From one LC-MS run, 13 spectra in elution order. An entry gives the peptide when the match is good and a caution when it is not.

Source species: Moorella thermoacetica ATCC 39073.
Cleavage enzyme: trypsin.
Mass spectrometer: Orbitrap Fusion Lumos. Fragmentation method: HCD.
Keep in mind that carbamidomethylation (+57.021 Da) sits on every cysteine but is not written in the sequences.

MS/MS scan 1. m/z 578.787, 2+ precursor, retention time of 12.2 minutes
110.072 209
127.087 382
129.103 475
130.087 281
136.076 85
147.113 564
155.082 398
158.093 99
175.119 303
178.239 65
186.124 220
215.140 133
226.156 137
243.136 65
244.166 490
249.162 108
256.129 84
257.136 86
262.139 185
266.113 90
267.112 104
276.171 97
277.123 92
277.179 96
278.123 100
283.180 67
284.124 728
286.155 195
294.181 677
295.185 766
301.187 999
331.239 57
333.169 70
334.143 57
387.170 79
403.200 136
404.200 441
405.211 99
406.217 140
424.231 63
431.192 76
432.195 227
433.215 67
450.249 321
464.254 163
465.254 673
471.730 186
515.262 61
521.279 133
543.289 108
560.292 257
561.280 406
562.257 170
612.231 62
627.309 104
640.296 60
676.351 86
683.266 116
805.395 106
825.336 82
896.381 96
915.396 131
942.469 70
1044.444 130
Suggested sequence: NVHETEDAIK isolated at M+1 (0.99)
Ion assignments:
* 110.072 = imm(H)
* 129.103 = y1-18
* 130.087 = y1-17
* 147.113 = y1
* 186.124 = a2
* 331.239 = y3
* 333.169 = b3-18
* 403.200 = y7^2
* 471.730 = y8^2
* 676.351 = y6
* 805.395 = y7
* 825.336 = b7
* 896.381 = b8

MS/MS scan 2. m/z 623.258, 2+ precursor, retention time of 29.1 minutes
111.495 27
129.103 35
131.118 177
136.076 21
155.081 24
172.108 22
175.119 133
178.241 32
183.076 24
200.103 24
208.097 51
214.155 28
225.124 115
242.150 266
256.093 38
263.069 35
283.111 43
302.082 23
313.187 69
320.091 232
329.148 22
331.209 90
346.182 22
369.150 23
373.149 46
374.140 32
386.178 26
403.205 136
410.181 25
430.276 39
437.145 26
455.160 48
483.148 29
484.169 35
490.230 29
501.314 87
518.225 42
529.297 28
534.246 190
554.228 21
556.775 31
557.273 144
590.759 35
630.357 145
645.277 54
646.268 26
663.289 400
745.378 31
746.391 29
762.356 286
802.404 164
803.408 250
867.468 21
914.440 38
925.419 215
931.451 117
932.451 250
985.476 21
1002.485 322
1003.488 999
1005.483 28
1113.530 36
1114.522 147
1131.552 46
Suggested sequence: GDM(ox)YVEMGGNR isolated at M+1 (0.99)
Ion assignments:
* 136.076 = imm(Y)
* 175.119 = y1
* 256.093 = b3-64
* 302.082 = b3-18
* 320.091 = b3
* 346.182 = y3
* 386.178 = y4-17
* 403.205 = y4
* 518.225 = b5-64
* 534.246 = y5
* 590.759 = prec-64^2
* 645.277 = y6-18
* 646.268 = y6-17
* 663.289 = y6
* 762.356 = y7
* 925.419 = y8

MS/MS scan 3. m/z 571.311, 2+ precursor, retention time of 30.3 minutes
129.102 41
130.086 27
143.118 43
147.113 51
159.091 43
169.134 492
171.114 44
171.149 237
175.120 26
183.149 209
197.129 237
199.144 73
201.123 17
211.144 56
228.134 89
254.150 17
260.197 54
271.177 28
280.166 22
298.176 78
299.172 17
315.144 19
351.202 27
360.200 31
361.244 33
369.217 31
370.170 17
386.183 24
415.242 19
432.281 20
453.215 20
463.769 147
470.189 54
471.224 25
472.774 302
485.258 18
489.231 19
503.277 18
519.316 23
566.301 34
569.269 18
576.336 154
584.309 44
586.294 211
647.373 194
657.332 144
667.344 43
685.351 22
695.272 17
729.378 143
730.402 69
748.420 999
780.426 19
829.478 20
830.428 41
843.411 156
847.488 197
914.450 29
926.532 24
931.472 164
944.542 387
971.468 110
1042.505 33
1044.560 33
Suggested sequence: PITTPEQDLK (0.90)
Ion assignments:
* 129.102 = y1-18
* 130.086 = y1-17
* 147.113 = y1
* 183.149 = a2
* 211.144 = b2
* 260.197 = y2
* 729.378 = y6
* 830.428 = y7
* 914.450 = y8-17
* 931.472 = y8
* 1044.560 = y9

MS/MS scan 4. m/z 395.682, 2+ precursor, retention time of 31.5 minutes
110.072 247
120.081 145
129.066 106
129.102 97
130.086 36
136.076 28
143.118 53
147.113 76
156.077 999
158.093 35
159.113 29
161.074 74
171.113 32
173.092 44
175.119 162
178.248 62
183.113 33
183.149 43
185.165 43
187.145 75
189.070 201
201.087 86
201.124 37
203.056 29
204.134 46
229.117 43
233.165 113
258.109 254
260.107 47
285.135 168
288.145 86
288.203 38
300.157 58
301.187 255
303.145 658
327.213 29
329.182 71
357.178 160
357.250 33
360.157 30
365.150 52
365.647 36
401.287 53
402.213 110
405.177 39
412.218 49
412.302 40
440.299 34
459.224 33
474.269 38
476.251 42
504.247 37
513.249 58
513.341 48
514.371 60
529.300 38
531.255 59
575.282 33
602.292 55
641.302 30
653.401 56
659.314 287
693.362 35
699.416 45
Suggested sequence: MGAEVFH (0.99)
Ion assignments:
* 110.072 = imm(H)
* 120.081 = imm(F)
* 129.066 = internal-GA
* 156.077 = y1
* 161.074 = a2
* 173.092 = internal-AE-28
* 189.070 = b2
* 201.087 = internal-AE
* 201.124 = internal-EV-28
* 229.117 = internal-EV
* 258.109 = internal-GAE
* 260.107 = b3
* 285.135 = y2-18
* 300.157 = internal-AEV
* 303.145 = y2
* 357.178 = internal-GAEV
* 402.213 = y3
* 513.249 = y4-18
* 531.255 = y4
* 602.292 = y5
* 641.302 = y6-18
* 659.314 = y6

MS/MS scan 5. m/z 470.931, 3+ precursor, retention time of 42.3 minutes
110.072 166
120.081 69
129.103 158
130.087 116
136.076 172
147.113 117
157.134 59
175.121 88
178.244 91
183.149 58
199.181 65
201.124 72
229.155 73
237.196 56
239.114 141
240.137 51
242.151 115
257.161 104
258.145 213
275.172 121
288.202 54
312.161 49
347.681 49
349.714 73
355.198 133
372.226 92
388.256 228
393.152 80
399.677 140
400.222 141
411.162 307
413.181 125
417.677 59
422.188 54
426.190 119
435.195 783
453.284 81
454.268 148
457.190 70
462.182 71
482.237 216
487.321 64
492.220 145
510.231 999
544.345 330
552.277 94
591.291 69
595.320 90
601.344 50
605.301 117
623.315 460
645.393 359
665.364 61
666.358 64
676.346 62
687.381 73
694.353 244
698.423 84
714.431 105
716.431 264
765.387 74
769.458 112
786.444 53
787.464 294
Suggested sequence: HTGDVLAATGVLQK isolated at M+1 (0.99)
Ion assignments:
* 110.072 = imm(H)
* 129.103 = y1-18
* 130.087 = y1-17
* 147.113 = y1
* 239.114 = b2
* 242.151 = internal-LQ
* 257.161 = y2-18
* 258.145 = y2-17
* 275.172 = y2
* 312.161 = b6^2
* 347.681 = b7^2
* 349.714 = y7-18^2
* 388.256 = y3
* 393.152 = b4-18
* 411.162 = b4
* 482.237 = a5
* 487.321 = y4
* 492.220 = b5-18
* 510.231 = b5
* 544.345 = y5
* 595.320 = a6
* 605.301 = b6-18
* 623.315 = b6
* 645.393 = y6
* 666.358 = a7
* 676.346 = b7-18
* 694.353 = b7
* 698.423 = y7-18
* 716.431 = y7
* 765.387 = b8
* 769.458 = y8-18
* 787.464 = y8

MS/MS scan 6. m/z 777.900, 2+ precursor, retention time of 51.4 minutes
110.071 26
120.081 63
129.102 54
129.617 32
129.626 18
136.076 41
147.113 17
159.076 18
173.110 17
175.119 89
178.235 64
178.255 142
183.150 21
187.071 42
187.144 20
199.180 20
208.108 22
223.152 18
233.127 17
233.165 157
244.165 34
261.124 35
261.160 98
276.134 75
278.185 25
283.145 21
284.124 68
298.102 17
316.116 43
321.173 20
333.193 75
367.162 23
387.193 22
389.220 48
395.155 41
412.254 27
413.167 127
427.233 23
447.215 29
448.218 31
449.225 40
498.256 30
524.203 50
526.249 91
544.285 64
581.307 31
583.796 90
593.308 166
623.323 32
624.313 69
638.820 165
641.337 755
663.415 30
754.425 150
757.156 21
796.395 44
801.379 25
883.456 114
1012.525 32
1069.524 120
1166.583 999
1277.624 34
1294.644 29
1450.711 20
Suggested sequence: IFQPGEELPPGGASR (0.99)
Ion assignments:
* 120.081 = imm(F)
* 159.076 = internal-AS
* 175.119 = y1
* 187.071 = internal-GE
* 233.165 = a2
* 261.160 = b2
* 276.134 = internal-FQ
* 284.124 = internal-PGE
* 298.102 = internal-GEE-18
* 316.116 = internal-GEE
* 321.173 = y7^2
* 333.193 = y3
* 389.220 = b3
* 413.167 = internal-PGEE
* 526.249 = internal-PGEEL
* 544.285 = y6
* 583.796 = y12^2
* 623.323 = y7-18
* 624.313 = y7-17
* 638.820 = y13-18^2
* 641.337 = y7
* 754.425 = y8
* 801.379 = b7
* 883.456 = y9
* 1069.524 = y11
* 1166.583 = y12
* 1277.624 = y13-17
* 1294.644 = y13

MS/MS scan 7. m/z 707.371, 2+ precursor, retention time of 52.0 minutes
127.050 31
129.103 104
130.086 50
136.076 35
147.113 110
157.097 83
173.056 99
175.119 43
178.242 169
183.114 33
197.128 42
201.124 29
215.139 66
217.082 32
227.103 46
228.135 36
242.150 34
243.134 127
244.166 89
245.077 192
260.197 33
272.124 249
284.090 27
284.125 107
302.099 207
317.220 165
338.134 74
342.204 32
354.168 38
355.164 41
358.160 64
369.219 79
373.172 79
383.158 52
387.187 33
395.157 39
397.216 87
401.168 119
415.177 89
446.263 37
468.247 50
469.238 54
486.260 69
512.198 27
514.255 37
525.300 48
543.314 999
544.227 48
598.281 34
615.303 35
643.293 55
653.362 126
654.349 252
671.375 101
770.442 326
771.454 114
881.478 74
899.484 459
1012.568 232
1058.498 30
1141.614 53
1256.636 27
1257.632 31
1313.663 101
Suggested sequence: VGDELEVQPEGLK isolated at M+1 (0.99)
Ion assignments:
* 129.103 = a2
* 130.086 = y1-17
* 147.113 = y1
* 157.097 = b2
* 173.056 = internal-GD
* 215.139 = internal-EL-28
* 217.082 = internal-DE-28
* 227.103 = internal-PE
* 228.135 = internal-VQ
* 243.134 = internal-EL
* 245.077 = internal-DE
* 260.197 = y2
* 272.124 = b3
* 284.090 = internal-GDE-18
* 284.125 = internal-PEG
* 302.099 = internal-GDE
* 317.220 = y3
* 342.204 = internal-LEV
* 355.164 = internal-QPE
* 358.160 = internal-DEL
* 373.172 = a4
* 383.158 = b4-18
* 401.168 = b4
* 446.263 = y4
* 486.260 = a5
* 514.255 = b5
* 525.300 = y5-18
* 543.314 = y5
* 615.303 = a6
* 643.293 = b6
* 653.362 = y6-18
* 654.349 = y6-17
* 671.375 = y6
* 770.442 = y7
* 881.478 = y8-18
* 899.484 = y8
* 1012.568 = y9
* 1141.614 = y10
* 1256.636 = y11
* 1257.632 = y11 13C
* 1313.663 = y12

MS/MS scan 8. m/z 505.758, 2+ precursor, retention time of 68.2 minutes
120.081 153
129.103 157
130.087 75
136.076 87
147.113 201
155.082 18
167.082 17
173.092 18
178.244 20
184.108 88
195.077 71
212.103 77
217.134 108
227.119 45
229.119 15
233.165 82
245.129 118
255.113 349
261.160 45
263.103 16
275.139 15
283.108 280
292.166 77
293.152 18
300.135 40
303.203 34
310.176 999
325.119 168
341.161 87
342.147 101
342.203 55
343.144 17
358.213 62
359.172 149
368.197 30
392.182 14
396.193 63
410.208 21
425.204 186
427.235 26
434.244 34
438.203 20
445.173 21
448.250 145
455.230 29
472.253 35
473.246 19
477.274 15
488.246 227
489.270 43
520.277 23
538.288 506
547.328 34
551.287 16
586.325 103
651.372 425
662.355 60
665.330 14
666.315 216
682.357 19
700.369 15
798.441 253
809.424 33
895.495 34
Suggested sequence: EAFDLMGVK isolated at M+1 (0.90)
Ion assignments:
* 120.081 = imm(F)
* 129.103 = y1-18
* 130.087 = y1-17
* 147.113 = y1
* 173.092 = a2
* 303.203 = y3
* 434.244 = y4
* 445.173 = b4-18
* 547.328 = y5
* 662.355 = y6
* 809.424 = y7

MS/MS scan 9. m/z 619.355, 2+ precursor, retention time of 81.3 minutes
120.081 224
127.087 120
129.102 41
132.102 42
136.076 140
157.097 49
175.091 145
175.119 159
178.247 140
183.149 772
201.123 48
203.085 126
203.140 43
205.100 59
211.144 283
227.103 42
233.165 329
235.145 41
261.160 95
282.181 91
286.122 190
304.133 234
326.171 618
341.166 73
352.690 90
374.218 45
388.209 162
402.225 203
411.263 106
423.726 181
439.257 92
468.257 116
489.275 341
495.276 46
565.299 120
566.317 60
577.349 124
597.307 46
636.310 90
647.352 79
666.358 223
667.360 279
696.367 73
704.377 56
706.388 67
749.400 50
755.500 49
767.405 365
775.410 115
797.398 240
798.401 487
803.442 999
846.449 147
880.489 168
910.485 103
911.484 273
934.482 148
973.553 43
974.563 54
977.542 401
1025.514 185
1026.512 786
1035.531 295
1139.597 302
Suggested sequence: LFPLAVEHGAAL (0.99)
Ion assignments:
* 120.081 = imm(F)
* 132.102 = y1
* 203.140 = y2
* 233.165 = a2
* 261.160 = b2
* 468.257 = y5
* 489.275 = y10^2
* 696.367 = y7
* 749.400 = y8-18
* 767.405 = y8
* 880.489 = y9
* 977.542 = y10

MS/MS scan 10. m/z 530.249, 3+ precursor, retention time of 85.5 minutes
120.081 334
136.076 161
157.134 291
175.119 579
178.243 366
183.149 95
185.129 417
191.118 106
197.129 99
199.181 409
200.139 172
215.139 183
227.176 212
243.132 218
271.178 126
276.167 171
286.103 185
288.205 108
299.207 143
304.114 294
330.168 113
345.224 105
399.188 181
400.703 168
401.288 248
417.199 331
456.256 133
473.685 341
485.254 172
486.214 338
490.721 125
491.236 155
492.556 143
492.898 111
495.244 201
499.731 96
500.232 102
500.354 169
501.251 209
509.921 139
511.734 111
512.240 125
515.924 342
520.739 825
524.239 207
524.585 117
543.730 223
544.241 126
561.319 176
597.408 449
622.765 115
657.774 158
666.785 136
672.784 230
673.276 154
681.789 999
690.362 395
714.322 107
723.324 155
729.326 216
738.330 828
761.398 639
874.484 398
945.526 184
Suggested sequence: not identified

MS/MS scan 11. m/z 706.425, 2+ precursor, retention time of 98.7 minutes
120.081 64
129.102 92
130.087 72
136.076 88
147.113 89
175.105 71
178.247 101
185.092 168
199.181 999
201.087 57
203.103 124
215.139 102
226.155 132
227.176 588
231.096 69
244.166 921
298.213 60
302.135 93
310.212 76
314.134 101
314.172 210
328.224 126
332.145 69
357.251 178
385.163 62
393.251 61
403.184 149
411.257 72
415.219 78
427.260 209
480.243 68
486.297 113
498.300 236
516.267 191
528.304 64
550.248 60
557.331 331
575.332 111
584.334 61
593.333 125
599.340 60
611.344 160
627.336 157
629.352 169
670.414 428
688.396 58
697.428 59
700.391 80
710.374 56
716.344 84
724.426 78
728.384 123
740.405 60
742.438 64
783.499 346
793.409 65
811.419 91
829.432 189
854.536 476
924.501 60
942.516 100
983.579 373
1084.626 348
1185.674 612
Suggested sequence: LLTTEAIIAEIPK (0.99)
Ion assignments:
* 129.102 = y1-18
* 130.087 = y1-17
* 147.113 = y1
* 185.092 = internal-TT-18
* 199.181 = a2
* 201.087 = internal-EA
* 203.103 = internal-TT
* 215.139 = internal-LT
* 226.155 = y2-18
* 227.176 = b2
* 231.096 = internal-TE
* 244.166 = y2
* 298.213 = internal-AII
* 302.135 = internal-TEA
* 310.212 = b3-18
* 314.134 = internal-TTE-18
* 314.172 = internal-EAI
* 328.224 = b3
* 332.145 = internal-TTE
* 357.251 = y3
* 403.184 = internal-TTEA
* 411.257 = b4-18
* 415.219 = internal-TEAI
* 486.297 = y4
* 557.331 = y5
* 584.334 = y11-18^2
* 611.344 = b6-18
* 629.352 = b6
* 670.414 = y6
* 724.426 = b7-18
* 742.438 = b7
* 783.499 = y7
* 854.536 = y8
* 983.579 = y9
* 1084.626 = y10
* 1185.674 = y11

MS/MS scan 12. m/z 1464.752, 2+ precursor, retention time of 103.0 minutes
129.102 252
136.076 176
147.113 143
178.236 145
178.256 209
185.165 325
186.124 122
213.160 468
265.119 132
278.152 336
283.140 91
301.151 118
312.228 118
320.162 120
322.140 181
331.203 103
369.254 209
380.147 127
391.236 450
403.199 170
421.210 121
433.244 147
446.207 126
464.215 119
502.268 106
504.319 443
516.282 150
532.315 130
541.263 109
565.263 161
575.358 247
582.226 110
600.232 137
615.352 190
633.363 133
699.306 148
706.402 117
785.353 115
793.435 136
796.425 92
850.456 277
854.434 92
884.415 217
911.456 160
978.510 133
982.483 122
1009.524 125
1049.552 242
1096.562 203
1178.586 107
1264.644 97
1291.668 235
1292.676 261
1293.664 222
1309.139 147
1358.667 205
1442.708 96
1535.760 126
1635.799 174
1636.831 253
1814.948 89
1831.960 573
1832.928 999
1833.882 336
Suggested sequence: IVVGYTYDGKPVTAGDLEAQGSMALLMK isolated at M+1 (0.99)
Ion assignments:
* 129.102 = y1-18
* 136.076 = imm(Y)
* 147.113 = y1
* 185.165 = a2
* 186.124 = internal-GK
* 213.160 = b2
* 265.119 = internal-YT
* 278.152 = y2
* 301.151 = internal-DGK
* 312.228 = b3
* 320.162 = internal-VGY
* 322.140 = internal-GYT
* 369.254 = b4
* 380.147 = internal-TYD
* 391.236 = y3
* 403.199 = internal-SMAL
* 421.210 = internal-VGYT
* 464.215 = internal-YDGK
* 504.319 = y4
* 532.315 = b5
* 541.263 = internal-PVTAGD
* 575.358 = y5
* 615.352 = b6-18
* 633.363 = b6
* 706.402 = y6
* 793.435 = y7
* 796.425 = b7
* 850.456 = y8
* 911.456 = b8
* 978.510 = y9
* 1049.552 = y10
* 1096.562 = b10
* 1178.586 = y11
* 1291.668 = y12
* 1292.676 = b12
* 1635.799 = y16
* 1636.831 = b16
* 1831.960 = y18

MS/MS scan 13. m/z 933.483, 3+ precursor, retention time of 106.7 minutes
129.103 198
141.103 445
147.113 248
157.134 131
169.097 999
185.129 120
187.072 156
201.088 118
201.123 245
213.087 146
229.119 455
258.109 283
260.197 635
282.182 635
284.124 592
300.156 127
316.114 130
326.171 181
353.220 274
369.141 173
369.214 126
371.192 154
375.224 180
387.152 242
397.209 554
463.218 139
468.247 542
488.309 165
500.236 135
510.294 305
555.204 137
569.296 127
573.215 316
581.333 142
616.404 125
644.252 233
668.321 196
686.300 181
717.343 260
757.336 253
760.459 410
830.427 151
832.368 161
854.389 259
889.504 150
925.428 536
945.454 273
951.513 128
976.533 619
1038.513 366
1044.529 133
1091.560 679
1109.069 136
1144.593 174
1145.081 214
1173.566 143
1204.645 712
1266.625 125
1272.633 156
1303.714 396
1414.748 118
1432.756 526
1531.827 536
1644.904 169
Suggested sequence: IDPALADAEGEAIVEVLDSEGSKLDIK isolated at M+1 (0.99)
Ion assignments:
* 129.103 = y1-18
* 141.103 = internal-PA-28
* 147.113 = y1
* 157.134 = internal-AL-28
* 169.097 = internal-PA
* 185.129 = internal-AL
* 187.072 = internal-AD
* 201.088 = internal-AE
* 201.123 = a2
* 213.087 = internal-DP
* 229.119 = b2
* 258.109 = internal-ADA
* 260.197 = y2
* 282.182 = internal-PAL
* 284.124 = internal-DPA
* 300.156 = internal-LAD
* 316.114 = internal-DAE
* 326.171 = b3
* 353.220 = internal-PALA
* 369.214 = a4
* 371.192 = internal-ALAD
* 375.224 = y3
* 387.152 = internal-ADAE
* 397.209 = b4
* 468.247 = internal-PALAD
* 488.309 = y4
* 510.294 = b5
* 581.333 = b6
* 616.404 = y5
* 760.459 = y7
* 889.504 = y8
* 951.513 = y18^2
* 976.533 = y9
* 1091.560 = y10
* 1109.069 = y21^2
* 1204.645 = y11
* 1266.625 = b13
* 1303.714 = y12
* 1414.748 = y13-18
* 1432.756 = y13
* 1531.827 = y14
* 1644.904 = y15